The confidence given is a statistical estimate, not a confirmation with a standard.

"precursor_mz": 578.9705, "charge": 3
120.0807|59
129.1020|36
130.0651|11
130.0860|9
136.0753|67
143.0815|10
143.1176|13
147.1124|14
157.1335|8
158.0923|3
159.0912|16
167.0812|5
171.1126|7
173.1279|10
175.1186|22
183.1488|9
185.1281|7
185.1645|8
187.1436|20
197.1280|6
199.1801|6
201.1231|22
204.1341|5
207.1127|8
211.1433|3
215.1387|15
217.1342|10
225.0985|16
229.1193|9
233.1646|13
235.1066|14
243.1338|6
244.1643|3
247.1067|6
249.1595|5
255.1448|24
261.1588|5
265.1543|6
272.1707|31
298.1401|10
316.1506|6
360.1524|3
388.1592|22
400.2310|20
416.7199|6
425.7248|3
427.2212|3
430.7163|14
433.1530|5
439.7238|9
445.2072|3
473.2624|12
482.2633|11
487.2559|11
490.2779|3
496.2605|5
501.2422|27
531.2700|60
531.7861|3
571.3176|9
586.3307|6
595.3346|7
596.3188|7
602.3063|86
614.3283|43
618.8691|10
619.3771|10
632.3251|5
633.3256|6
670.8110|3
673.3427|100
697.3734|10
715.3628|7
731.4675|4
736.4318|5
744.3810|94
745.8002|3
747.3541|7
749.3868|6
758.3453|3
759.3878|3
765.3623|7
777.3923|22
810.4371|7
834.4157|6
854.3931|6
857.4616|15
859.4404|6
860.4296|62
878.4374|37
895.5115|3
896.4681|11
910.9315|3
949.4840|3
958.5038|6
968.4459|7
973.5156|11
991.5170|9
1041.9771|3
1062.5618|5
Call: SHYLLYTLAAAMQPR
How sure: 0.99
Alternative assignments: none
Modifications: none
Chemical formula: C79H123N21O21S
Theoretical neutral mass: 1733.8923 Da
Precursor mass error: -1.5 ppm
Explained intensity: 63%
Backbone bonds with an ion: 13 of 14
Protein: 26S proteasome non-ATPase regulatory subunit 2 (100121377, A0A7M7GEY0)
Position in protein: 800-814
Taxon: Nasonia vitripennis
Observed mass: 1733.890 Da
Residues whose order the peaks leave open: S1-H2
Interpreted peaks:
imm Y	136.0753
internal-AA	143.0815
internal-LA-CO	157.1335
y1-NH3	158.0923
y1	175.1186
internal-LA	185.1281
internal-TL-CO	187.1436
internal-TL-H2O	197.1280
internal-TL	215.1387
b2	225.0985
y2-NH3	255.1448
y2	272.1707
b3	388.1592
y3	400.2310
b7-H2O²⁺	430.7163
b7²⁺	439.7238
b8-H2O²⁺	487.2559
b8²⁺	496.2605
b4	501.2422
y4	531.2700
b9²⁺	531.7861
a5	586.3307
b5-H2O	596.3188
y5	602.3063
b5	614.3283
y6	673.3427
y7	744.3810
b6-H2O	759.3878
b6	777.3923
y8	857.4616
b7-H2O	860.4296
b7	878.4374
y9	958.5038
b8-H2O	973.5156
b8	991.5170
b9	1062.5618

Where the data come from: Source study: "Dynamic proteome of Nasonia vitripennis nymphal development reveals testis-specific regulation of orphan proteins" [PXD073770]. The sample comes from Nasonia vitripennis. The proteins had been digested by trypsin. Which instrument? Q Exactive HF.